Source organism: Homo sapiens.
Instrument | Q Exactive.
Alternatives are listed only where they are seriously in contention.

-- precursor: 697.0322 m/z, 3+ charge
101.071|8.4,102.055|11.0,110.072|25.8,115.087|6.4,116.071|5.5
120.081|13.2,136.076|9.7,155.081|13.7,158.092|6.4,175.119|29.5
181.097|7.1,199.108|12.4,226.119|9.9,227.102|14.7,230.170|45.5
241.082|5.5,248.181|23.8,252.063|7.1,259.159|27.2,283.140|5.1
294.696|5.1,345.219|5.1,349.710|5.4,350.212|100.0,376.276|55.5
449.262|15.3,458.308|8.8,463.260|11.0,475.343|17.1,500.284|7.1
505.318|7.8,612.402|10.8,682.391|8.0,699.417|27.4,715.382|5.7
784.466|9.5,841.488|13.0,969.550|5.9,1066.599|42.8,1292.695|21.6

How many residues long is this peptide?
Number of residues: 17.

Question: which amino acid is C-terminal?
The residue is arginine (R).

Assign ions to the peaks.
| m/z | ion |
|---|---|
| 175.119 | y1+ |
| 458.308 | y4+ |
| 784.466 | y7+ |
| 841.488 | y8+ |
| 969.550 | y10+ |
| 1066.599 | y11+ |
| 1292.695 | y13+ |
| 259.159 | b2++ |
| 158.092 | y1-NH3+ |
| 500.284 | b2-NH3+ |
| 699.417 | b4-H3PO4+ |
| 350.212 | b4-H3PO4++ |
| 463.260 | b6-H3PO4++ |
| 155.081 | internal PG |
| 181.097 | internal PT-H2O |
| 199.108 | internal PT |
| 226.119 | internal PGA |
| 227.102 | internal PE |
| 283.140 | internal PGAG |
| 101.071 | imm(Q) |
| 102.055 | imm(E) |
| 230.170 | tag ion |

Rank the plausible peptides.
  [+229.1629]-MRVT[+79.9663]PEPGAGPTQGLLR [99%]

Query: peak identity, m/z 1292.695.
That's y13+ at m/z 1292.695, in other words the last 13 residues (PEPGAGPTQGLLR), charge 1+.

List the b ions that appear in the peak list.
b2.

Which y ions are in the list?
y1, y4, y7, y8, y10, y11 and y13.

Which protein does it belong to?
Transcriptional repressor p66-alpha (GATAD2A, Q86YP4), residues 46 to 62.